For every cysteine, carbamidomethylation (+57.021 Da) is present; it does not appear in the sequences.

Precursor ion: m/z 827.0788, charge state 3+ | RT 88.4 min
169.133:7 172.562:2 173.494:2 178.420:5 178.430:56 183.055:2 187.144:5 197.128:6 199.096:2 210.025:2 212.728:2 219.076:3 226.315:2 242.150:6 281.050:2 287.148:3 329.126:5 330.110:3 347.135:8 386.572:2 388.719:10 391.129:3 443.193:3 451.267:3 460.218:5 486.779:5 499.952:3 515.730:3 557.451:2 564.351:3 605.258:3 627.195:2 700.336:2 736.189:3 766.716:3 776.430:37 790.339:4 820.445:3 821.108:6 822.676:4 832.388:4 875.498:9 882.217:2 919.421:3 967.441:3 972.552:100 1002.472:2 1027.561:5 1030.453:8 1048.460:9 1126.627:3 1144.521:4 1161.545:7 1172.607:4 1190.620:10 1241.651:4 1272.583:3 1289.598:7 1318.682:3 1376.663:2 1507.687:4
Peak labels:
451.267,y3
564.351,y4
776.430,y6
388.719,y6(2+)
875.498,y7
972.552,y8
486.779,y8(2+)
1190.620,y9
1318.682,y10
605.258,b5
832.388,b7
919.421,b8
1048.460,b9
1161.545,b10
1289.598,b11
1507.687,b12
1172.607,y9-H2O
197.128,b2-H2O
700.336,b6-H2O
1030.453,b9-H2O
1144.521,b10-NH3
1272.583,b11-NH3
187.144,a2
242.150,internal-LQ
347.135,internal-QW[Dioxidation]
391.129,internal-DQM[Oxidation]
460.218,internal-LQW[Dioxidation]
Likeliest peptide: TIDQM[Oxidation]LNSELQW[Dioxidation]PVPDIYLR 90%
Mass error: +1.8 ppm | Share of listed intensity explained: 63% | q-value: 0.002 | Observed mass: 2478.215 Da

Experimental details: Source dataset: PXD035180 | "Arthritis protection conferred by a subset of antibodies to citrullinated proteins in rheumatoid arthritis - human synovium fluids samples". The biological material was derived from Homo sapiens. Recorded for this sample: material: synovial fluid, immunoprecipitated; clinical group: rheumatoid arthritis. Cleaved with trypsin. Acquired on Orbitrap Fusion Lumos with HCD.